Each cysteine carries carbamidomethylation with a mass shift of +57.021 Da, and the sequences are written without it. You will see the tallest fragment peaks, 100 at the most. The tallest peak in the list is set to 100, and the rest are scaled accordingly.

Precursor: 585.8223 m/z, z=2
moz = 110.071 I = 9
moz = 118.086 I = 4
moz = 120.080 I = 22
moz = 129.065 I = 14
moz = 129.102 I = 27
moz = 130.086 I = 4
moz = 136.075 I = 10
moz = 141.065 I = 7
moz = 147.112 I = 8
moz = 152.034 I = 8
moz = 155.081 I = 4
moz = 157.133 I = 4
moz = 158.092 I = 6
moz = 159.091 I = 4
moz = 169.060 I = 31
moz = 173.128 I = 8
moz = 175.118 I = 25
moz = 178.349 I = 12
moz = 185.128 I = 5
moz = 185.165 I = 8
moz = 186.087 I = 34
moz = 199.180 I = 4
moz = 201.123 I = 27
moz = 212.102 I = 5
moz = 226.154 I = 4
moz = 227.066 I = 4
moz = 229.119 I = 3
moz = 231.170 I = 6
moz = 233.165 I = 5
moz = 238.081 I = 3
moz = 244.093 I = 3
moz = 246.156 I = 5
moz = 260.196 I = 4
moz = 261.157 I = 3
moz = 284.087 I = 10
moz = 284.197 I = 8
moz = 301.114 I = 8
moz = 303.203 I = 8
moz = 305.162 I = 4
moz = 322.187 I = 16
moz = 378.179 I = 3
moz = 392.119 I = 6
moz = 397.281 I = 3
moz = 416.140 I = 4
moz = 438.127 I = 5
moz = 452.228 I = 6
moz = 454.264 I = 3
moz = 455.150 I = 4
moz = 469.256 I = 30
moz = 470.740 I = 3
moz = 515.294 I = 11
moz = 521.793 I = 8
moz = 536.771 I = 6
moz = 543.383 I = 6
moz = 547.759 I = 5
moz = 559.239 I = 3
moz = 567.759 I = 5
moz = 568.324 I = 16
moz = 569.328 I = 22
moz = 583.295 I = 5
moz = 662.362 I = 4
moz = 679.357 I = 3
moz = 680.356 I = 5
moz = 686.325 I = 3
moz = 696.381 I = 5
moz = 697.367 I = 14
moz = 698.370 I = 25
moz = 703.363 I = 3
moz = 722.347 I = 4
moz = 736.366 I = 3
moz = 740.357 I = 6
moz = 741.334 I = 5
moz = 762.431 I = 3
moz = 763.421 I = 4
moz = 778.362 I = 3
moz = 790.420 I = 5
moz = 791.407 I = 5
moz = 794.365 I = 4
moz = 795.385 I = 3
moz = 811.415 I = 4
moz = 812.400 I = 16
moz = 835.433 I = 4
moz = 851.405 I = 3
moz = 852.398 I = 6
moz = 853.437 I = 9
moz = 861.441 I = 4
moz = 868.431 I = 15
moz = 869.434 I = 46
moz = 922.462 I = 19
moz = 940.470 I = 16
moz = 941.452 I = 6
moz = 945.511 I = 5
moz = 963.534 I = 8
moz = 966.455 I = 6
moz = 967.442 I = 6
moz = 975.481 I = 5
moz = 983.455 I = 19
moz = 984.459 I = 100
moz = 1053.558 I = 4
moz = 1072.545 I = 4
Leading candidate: KPPGGESSISLV
Probability correct: 0.90
Modified residues: none
Monoisotopic mass: 1169.6292 Da
Precursor error: +0.7 ppm
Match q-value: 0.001
Stretches of unproven order: K1-P2, P3-G4, G5-S8
Matched peaks: 118.086 y1, 226.154 b2, 231.170 y2, 470.740 b10^2, 722.347 b8-H2O, 740.357 b8, 791.407 y8, 835.433 b9-H2O, 853.437 b9, 922.462 b10-H2O, 940.470 b10, 1053.558 b11
Probable co-eluting peptide: GQDGNEVFFR (2+), giving 175.118 y1, 186.087 b2, 301.114 b3, 322.187 y2, 469.256 y3, 568.324 y4, 697.367 y5, 868.431 y7, 983.455 y8

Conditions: Source organism: Arabidopsis thaliana. Recorded for this sample: material: whole seedlings; time: 11 days old. The enzyme used for digestion was trypsin. How were the spectra acquired? On Orbitrap Fusion Lumos, using HCD.